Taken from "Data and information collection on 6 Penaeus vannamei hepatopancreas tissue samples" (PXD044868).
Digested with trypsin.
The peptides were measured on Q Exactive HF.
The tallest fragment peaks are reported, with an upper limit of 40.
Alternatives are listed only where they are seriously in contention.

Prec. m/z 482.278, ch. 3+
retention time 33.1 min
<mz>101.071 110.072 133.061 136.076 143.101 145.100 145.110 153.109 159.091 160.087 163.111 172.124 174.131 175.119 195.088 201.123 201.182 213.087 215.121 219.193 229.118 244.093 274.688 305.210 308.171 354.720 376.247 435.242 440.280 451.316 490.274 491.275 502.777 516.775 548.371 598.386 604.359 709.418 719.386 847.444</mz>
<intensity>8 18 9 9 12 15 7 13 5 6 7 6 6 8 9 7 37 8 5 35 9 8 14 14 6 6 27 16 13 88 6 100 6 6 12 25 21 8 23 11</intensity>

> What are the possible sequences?
[iTRAQ8plex]-ADIDQFK[iTRAQ8plex]
Probability correct: 0.99

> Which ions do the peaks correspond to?
y1	451.32
y2	598.39
b1	376.25
b2	491.28
b3	604.36
b4	719.39
b5	847.44
y3-17	709.42
internal-DI-28	201.12
internal-DI	229.12
internal-DQ	244.09
immonium Q	101.07
cleaved tag	305.21

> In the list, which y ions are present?
y1 and y2.

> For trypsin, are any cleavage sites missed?
No.